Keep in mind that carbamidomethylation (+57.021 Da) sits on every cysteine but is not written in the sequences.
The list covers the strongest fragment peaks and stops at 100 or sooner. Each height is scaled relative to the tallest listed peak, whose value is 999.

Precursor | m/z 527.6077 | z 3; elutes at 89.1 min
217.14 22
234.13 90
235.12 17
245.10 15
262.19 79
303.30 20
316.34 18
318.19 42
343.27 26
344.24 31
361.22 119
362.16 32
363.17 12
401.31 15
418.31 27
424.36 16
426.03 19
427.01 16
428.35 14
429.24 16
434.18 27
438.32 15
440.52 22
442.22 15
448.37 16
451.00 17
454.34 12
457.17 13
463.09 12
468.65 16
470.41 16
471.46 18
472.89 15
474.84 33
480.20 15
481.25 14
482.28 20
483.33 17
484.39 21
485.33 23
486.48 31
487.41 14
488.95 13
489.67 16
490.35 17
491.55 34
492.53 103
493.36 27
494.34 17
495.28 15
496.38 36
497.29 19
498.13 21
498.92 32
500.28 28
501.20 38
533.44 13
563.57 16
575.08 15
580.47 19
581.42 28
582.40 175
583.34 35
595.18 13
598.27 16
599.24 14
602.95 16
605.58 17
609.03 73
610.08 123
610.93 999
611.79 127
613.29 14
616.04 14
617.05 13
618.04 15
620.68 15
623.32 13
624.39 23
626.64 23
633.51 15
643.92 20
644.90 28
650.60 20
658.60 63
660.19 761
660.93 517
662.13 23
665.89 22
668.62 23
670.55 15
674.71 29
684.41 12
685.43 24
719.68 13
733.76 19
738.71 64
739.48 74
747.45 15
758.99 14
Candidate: NFVGPPHFQVICR(+10) 98%
Modified residues: a heavy SILAC label on R13 | Molecular formula: C66[13C]6H107N17[15N]4O17S | Monoisotopic mass: 1579.7957 Da | Protein match: Cytoplasmic FMR1-interacting protein 1 (CYFIP1, Q7L576) | Organism: Homo sapiens | Neutral mass: 1579.801 Da | Stretches of unproven order: N1-F2, H7-F8, Q9-R13
Peak labels:
234.13	a(2)
262.19	b(2)
361.22	b(3)
362.16	b(3) M+1
418.31	b(4)
485.33	y(7)^2+
582.40	y(9)^2+
610.08	b(11)-H2O^2+
610.93	y(10)^2+
660.19	y(11)^2+
685.43	y(5)

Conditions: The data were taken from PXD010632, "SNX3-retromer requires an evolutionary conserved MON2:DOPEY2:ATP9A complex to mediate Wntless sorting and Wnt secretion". Taxonomy: Homo sapiens. Sample details: strain: RPE-1; material: cell lysate; extract: GFP nanotrap immunoprecipitation; silac channels: GFP (light), GFP-SNX3 (medium), GFP-SNX12 (heavy). The protein sample was treated with trypsin for digestion. MS/MS on LTQ Orbitrap Velos, fragmentation by CID. Fragment m/z values are accurate only to about 0.5.